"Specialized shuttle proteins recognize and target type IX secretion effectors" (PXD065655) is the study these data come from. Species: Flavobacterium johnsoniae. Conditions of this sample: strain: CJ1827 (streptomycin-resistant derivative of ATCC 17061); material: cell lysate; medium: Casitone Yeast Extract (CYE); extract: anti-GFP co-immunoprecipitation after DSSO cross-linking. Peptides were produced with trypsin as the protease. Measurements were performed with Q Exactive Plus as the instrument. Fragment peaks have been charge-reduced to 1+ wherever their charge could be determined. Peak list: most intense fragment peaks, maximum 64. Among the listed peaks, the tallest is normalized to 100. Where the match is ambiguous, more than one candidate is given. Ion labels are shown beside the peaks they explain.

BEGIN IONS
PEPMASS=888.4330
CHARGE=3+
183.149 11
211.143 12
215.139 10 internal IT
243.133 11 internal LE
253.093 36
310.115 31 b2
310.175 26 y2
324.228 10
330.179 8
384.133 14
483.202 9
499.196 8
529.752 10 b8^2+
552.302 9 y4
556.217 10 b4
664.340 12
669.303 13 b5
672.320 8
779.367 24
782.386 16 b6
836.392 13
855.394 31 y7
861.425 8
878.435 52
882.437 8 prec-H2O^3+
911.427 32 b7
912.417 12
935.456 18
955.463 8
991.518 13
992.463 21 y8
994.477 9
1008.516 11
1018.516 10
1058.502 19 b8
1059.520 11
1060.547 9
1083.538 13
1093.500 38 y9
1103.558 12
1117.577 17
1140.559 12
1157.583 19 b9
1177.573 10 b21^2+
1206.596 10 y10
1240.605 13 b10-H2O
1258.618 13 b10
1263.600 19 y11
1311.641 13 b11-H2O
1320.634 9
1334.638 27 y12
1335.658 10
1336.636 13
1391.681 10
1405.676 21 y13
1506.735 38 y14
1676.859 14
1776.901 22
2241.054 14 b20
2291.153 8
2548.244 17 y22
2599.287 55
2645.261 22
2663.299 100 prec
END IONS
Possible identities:
#1 DH[+57.0215]M[+15.9949]VLLEFVTAAGITHGMDELYK (40%)
#2 D[+57.0215]HM[+15.9949]VLLEFVTAAGITHGMDELYK (30%)
The doubt is over which residue is modified.